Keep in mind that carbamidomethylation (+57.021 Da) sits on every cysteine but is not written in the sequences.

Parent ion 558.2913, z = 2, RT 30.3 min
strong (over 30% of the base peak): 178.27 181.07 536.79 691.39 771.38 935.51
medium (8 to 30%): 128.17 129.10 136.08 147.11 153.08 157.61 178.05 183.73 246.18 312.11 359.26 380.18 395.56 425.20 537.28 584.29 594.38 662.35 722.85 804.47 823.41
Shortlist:
#1 [+43.0058]-HMLPSGFRK (high)
Mods: carbamylation on the N-terminus; Chemical formula: C49H78N16O12S; Theoretical neutral mass: 1114.5706 Da; Precursor mass error: -2.3 ppm; Explained intensity: 45%; Bond coverage: 4 of 8; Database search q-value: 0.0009; From protein: Large ribosomal subunit protein eL32 (Rpl32, P62911); Observed mass: 1114.568 Da
What each peak is:
ion	m/z
y1-H2O	129.10
y1	147.11
a1	153.08
b1	181.07
b2	312.11
b3	425.20
y6	691.39
y7	804.47
y8	935.51

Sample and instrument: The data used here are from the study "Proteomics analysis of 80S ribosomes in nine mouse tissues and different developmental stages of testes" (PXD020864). Derived from Mus musculus. Proteins were cut into peptides with trypsin. Fragmentation by HCD; spectra measured on Orbitrap Fusion Lumos.